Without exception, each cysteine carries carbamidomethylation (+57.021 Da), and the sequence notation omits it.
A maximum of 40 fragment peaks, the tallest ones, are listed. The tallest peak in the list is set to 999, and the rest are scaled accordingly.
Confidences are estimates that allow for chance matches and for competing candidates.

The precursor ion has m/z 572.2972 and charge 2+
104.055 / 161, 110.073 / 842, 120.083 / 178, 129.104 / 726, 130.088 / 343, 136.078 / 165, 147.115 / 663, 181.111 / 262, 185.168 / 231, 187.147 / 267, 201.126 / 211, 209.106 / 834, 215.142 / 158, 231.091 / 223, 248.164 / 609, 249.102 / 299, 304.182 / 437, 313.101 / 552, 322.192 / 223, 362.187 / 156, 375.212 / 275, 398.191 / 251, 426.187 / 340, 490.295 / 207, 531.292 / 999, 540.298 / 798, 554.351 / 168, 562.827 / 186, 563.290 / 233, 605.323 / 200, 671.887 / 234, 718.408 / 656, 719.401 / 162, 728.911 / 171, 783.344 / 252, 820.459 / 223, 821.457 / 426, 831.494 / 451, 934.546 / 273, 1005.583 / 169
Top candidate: (fo)-M(ox)HILDEITK 0.75 / (fo)-MH(ox)ILDEITK 0.05
Observed mass: 1142.580 Da
Assigned peaks (best match): {"imm. M": 104.055, "imm. H": 110.073, "y1-H2O": 129.104, "y1-NH3": 130.088, "y1": 147.115, "IT-CO internal": 187.147, "IT internal": 215.142, "y2": 248.164, "b2-CH4SO": 249.102, "b2": 313.101, "b3-CH4SO": 362.187, "a3": 398.191, "b3": 426.187, "y4": 490.295, "parent-CH4SO²⁺": 540.298, "parent-H2O²⁺": 563.290, "y5": 605.323, "y6": 718.408, "b6": 783.344, "y7": 831.494}

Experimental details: Recorded for this sample: material: bacterial cells; medium: meat simulation medium; time: exponential growth phase. Protease used: trypsin. The fragmentation method was HCD, and the measurements were made on Q Exactive HF-X.